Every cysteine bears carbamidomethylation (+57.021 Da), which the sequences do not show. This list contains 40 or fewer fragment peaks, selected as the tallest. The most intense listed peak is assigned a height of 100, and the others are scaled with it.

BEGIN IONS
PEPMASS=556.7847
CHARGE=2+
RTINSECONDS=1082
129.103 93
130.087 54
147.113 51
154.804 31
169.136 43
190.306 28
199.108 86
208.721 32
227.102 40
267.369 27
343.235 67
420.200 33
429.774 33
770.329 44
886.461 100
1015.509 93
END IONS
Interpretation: PEDDKNAPVK
Certainty: probable
PTMs: none; Explained intensity: 74%; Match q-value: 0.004; Observed mass: 1111.555 Da; Cleavage: one end was not made by the enzyme
Ions assigned:
y1-18	129.103
y1-17	130.087
y1	147.113
a2	199.108
b2	227.102
y3	343.235
b7	770.329
y8	886.461
y9	1015.509

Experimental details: Sample details: organism: Plasmodium falciparum; strain: NF54; extract: streptavidin pull-down of biotinylated proteins; method: nanoLC-MS/MS Orbitrap Exploris 480 DDA positive mode. Protein cleavage by trypsin. Note that fragmentation was by HCD.